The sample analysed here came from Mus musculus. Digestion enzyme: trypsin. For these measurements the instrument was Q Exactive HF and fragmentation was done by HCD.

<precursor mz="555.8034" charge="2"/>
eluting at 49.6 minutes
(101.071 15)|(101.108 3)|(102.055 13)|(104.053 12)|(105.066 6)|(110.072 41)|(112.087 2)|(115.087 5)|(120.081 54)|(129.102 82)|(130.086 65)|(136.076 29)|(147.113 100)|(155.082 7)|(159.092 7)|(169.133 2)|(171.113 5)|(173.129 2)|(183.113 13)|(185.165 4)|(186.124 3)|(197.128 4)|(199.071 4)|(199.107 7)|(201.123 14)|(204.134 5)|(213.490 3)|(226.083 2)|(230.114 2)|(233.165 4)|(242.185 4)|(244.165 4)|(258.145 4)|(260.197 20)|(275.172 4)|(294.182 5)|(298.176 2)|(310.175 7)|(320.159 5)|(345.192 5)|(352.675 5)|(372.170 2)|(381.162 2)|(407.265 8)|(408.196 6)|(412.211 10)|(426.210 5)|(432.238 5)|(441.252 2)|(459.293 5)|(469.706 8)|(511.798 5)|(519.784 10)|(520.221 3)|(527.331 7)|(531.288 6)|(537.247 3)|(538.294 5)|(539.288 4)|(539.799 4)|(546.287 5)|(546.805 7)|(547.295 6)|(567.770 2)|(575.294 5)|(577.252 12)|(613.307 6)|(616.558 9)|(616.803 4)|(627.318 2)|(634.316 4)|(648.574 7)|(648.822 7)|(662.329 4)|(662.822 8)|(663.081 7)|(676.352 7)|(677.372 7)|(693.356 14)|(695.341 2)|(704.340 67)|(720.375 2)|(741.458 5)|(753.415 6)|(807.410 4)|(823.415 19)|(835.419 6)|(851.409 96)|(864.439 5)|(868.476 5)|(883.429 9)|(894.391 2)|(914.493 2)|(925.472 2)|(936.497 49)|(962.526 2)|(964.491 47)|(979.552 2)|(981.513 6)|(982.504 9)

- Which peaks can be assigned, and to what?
  101.108 = immonium K; 102.055 = immonium E; 104.053 = immonium M; 112.087 = immonium R-NH3; 120.081 = immonium F; 129.102 = y1-H2O; 130.086 = y1-NH3; 147.113 = y1; 242.185 = y2-H2O; 260.197 = y2; 352.675 = b6^2; 372.170 = b3-NH3; 407.265 = y3; 426.210 = b7^2; 547.295 = prec-NH3^2; 575.294 = b5; 704.340 = b6; 823.415 = a7; 851.409 = b7; 936.497 = a8; 962.526 = y8-NH3; 964.491 = b8; 979.552 = y8

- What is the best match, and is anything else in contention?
  MTRVSEFLK, fairly confident

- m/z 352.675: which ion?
  That peak, m/z 352.675, is b6^2: the first 6 residues (MTRVSE), charge 2+.

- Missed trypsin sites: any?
  Cleavage did not occur after R3; the total is 1.

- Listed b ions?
  b5, b6, b7 and b8.

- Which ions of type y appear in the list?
  y1, y2, y3 and y8.